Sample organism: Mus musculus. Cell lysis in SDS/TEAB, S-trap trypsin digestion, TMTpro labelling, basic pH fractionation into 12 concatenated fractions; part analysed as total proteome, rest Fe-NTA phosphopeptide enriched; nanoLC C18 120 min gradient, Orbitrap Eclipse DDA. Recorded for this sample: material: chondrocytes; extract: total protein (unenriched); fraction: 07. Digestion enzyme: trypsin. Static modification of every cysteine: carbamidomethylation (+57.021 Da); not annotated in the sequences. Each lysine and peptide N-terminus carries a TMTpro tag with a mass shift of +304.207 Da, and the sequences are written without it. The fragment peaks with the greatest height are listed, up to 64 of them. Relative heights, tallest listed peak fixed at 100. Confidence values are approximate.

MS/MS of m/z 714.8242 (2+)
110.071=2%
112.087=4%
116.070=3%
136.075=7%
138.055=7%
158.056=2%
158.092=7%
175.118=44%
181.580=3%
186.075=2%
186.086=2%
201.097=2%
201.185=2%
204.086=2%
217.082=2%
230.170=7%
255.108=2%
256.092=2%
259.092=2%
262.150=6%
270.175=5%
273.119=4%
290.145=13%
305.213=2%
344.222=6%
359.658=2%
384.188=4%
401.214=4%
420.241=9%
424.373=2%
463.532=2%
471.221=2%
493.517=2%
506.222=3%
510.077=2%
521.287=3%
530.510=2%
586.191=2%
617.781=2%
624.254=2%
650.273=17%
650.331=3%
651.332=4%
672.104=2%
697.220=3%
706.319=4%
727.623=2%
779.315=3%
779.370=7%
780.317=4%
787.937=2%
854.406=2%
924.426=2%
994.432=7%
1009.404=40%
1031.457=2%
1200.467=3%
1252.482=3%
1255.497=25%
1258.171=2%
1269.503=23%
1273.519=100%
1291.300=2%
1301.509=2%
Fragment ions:
175.118: y1 +R
290.145: y2 +D
506.222: y4 +SE
650.273: y6 +GS
779.315: y7 +E
1009.404: y9 +TE
420.241: b1 +D
521.287: b2 +T
650.331: b3 +E
779.370: b4 +E
158.092: y1-NH3
273.119: y2-NH3
112.087: imm. R-NH3
305.213: intact tag
Ranked matches:
- DTEEGSSEDR [near certain, 99%]
Formula: C49[13C]7H90N14[15N]2O27 | Error: +0.1 ppm | Matched intensity: 36% | Source protein: Microtubule-actin cross-linking factor 1, isoforms 1/2/3/4 (Macf1, Q9QXZ0) | Protein positions: 3215-3224 | Organism: Mus musculus | Measured neutral mass: 1427.634 Da